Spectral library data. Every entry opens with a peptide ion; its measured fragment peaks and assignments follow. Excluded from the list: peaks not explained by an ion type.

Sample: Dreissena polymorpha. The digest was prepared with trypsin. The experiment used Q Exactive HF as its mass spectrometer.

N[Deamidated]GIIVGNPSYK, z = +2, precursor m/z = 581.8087
mz=84.081; intensity=3; ann=Imm-K-17
mz=86.097; intensity=100; ann=Imm-L/I
mz=129.103; intensity=5; ann=y1-18
mz=136.076; intensity=10; ann=Imm-Y
mz=145.061; intensity=1; ann=a2
mz=147.112; intensity=3; ann=y1
mz=167.081; intensity=1; ann=internal-PS-18
mz=172.071; intensity=1; ann=internal-GN
mz=173.055; intensity=5; ann=b2
mz=185.091; intensity=3; ann=internal-PS
mz=185.165; intensity=7; ann=internal-IV-28
mz=199.180; intensity=5; ann=internal-II-28
mz=213.160; intensity=5; ann=internal-IV
mz=227.175; intensity=3; ann=internal-II
mz=258.145; intensity=24; ann=a3
mz=271.139; intensity=3; ann=internal-VGN
mz=286.139; intensity=37; ann=b3
mz=310.176; intensity=8; ann=y2
mz=330.145; intensity=4; ann=internal-PSY-18
mz=348.155; intensity=3; ann=internal-PSY
mz=356.156; intensity=2; ann=internal-GNPS
mz=371.229; intensity=7; ann=a4
mz=397.207; intensity=3; ann=y3
mz=399.225; intensity=7; ann=b4
mz=476.250; intensity=4; ann=y4-18
mz=494.261; intensity=40; ann=y4
mz=608.303; intensity=4; ann=y5
mz=665.324; intensity=31; ann=y6
mz=764.393; intensity=37; ann=y7
mz=877.477; intensity=21; ann=y8
Reliability: 0.98

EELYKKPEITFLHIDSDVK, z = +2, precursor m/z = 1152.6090
mz=227.100; intensity=3; ann=internal-PE
mz=246.181; intensity=11; ann=y2
mz=257.197; intensity=19; ann=internal-KK
mz=259.093; intensity=33; ann=b2
mz=292.165; intensity=44; ann=internal-YK
mz=354.165; intensity=18; ann=b3-18
mz=372.176; intensity=49; ann=b3
mz=405.250; intensity=4; ann=internal-LYK
mz=448.238; intensity=13; ann=y4
mz=507.247; intensity=6; ann=a4
mz=535.238; intensity=11; ann=b4
mz=563.266; intensity=16; ann=y5
mz=676.354; intensity=6; ann=y6
mz=773.420; intensity=6; ann=b6-18
mz=791.433; intensity=23; ann=b6
mz=813.409; intensity=21; ann=y7
mz=926.483; intensity=5; ann=y8
mz=1021.015; intensity=5; ann=b17-18^2
mz=1030.010; intensity=6; ann=b17^2
mz=1073.551; intensity=5; ann=y9
mz=1079.567; intensity=4; ann=b18^2
mz=1143.617; intensity=4; ann=prec-18^2
mz=1144.097; intensity=11; ann=prec-17^2
mz=1174.608; intensity=15; ann=y10
mz=1495.760; intensity=12; ann=y13-18
mz=1513.794; intensity=100; ann=y13
mz=1641.892; intensity=28; ann=y14
Reliability: 0.99